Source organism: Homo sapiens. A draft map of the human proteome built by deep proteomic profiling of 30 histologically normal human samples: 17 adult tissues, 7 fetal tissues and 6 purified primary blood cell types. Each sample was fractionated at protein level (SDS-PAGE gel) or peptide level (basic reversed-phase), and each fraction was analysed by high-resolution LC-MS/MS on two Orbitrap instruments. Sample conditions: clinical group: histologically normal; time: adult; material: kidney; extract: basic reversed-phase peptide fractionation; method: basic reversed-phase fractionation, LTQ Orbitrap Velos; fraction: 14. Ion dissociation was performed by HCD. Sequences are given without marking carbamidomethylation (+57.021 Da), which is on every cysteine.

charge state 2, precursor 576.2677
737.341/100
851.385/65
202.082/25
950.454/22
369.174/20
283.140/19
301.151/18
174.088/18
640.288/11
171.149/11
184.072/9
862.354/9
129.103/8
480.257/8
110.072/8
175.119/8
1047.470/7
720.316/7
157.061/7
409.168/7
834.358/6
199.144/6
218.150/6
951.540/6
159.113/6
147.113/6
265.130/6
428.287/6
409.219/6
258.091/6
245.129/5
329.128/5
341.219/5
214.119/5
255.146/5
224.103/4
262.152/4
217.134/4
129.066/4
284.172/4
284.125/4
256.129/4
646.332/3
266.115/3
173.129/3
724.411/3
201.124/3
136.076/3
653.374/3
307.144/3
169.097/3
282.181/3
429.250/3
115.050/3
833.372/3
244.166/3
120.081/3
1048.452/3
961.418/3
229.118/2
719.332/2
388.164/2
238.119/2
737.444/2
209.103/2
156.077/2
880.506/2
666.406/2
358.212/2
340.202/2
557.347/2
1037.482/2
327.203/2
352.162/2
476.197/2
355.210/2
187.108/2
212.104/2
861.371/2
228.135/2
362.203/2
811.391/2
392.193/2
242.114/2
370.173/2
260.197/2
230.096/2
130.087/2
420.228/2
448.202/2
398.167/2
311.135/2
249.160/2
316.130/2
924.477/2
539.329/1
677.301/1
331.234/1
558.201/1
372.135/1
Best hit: NSVNPCAFSR
Reliability: firm, 99%
PTMs: only the fixed ones; Chemical formula: C47H74N16O16S; Cleavages seen: 9 of 9; From protein: Low-density lipoprotein receptor-related protein 2 (LRP2, P98164); Residues the ladder does not order: none
Annotation:
F immonium	120.081
internal SV-CO	159.113
internal SV-H2O	169.097
a2	174.088
y1	175.119
b2-H2O	184.072
internal SV	187.108
b2	202.082
internal NP	212.104
internal VN	214.119
internal PC-CO	230.096
internal PC	258.091
y2	262.152
b3-H2O	283.140
b3-NH3	284.125
b3	301.151
internal PCA	329.128
y6++	369.174
internal NPC	372.135
y3-NH3	392.193
b4-NH3	398.167
y3	409.219
internal PCAF	476.197
y4	480.257
y5	640.288
y6-H2O	719.332
y6-NH3	720.316
y6	737.341
y7-H2O	833.372
y7-NH3	834.358
y7	851.385
y8	950.454
y9	1037.482